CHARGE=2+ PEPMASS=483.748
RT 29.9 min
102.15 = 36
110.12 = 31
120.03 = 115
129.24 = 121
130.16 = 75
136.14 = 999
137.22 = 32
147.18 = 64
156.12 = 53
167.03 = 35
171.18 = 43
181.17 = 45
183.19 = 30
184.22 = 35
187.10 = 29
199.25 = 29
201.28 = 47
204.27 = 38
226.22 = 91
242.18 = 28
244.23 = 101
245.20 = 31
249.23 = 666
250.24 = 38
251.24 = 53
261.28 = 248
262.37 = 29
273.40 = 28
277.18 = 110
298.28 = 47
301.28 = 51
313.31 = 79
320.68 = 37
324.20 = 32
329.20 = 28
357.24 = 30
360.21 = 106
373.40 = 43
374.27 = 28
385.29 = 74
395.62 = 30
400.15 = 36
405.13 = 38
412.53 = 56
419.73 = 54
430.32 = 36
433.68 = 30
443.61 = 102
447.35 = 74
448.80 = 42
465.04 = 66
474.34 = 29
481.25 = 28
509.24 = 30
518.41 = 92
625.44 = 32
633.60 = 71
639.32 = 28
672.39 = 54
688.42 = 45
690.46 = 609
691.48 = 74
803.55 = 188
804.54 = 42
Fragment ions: 129.24 y1-H2O, 147.18 y1, 244.23 y2-NH3, 249.23 a2, 261.28 y2, 277.18 b2, 360.21 y3, 430.32 y4-NH3, 447.35 y4, 518.41 y5, 672.39 y7-H2O, 688.42 b7-H2O, 690.46 y7, 691.48 y7 13C, 803.55 y8, 804.54 y8 13C
Potential peptides:
1. YLGDASVNK	0.99
Calculated monoisotopic mass: 965.4818 Da; Intensity explained: 46%; Backbone bonds with an ion: 7 of 8; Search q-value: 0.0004; Measured neutral mass: 965.481 Da

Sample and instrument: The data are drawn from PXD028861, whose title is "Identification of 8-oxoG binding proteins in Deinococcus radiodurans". The sample comes from Deinococcus radiodurans R1 = ATCC 13939 = DSM 20539. Experimental condition: strain: R1 (ATCC 13939); material: whole-cell lysate; genotype: wild type; treatment: 8-oxoG-modified RNA bait; medium: TGY; time: harvested at OD600 0.8; extract: RNA affinity pull-down eluate. Digestion of the proteins employed trypsin. Fragmentation by HCD. MS2 resolution: low (0.5 m/z tolerance).